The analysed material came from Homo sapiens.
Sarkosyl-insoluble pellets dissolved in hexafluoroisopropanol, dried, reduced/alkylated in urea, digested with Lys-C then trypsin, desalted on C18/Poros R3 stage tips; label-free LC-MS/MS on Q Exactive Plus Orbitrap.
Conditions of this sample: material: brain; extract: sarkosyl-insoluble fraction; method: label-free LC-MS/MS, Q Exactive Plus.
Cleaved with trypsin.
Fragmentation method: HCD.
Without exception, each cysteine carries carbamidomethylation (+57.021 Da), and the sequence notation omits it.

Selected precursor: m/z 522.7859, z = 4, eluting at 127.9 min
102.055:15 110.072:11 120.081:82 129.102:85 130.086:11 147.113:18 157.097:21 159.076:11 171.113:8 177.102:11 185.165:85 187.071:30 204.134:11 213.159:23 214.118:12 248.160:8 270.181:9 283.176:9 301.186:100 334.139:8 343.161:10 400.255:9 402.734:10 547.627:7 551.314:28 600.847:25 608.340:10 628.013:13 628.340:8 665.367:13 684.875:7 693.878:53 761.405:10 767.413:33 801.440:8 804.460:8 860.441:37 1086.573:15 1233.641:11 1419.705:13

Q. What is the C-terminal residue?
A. Lysine (K)

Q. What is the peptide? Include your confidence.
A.
- VIGVGEFGEVCSGRLKVPGK (prob. 0.99)

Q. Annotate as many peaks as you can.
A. 102.055 (E immonium); 120.081 (F immonium); 129.102 (y1-H2O); 130.086 (y1-NH3); 147.113 (y1); 157.097 (internal GV); 159.076 (internal GE-CO); 171.113 (internal IG); 185.165 (a2); 187.071 (internal GE); 204.134 (y2); 213.159 (b2); 214.118 (internal GVG); 270.181 (b3); 283.176 (y3-H2O); 301.186 (y3); 334.139 (internal GEF); 343.161 (internal GVGE); 400.255 (y4); 551.314 (y10++); 600.847 (y11++); 665.367 (y12++); 684.875 (y13-H2O++); 693.878 (y13++); 767.413 (y14++); 860.441 (y16++)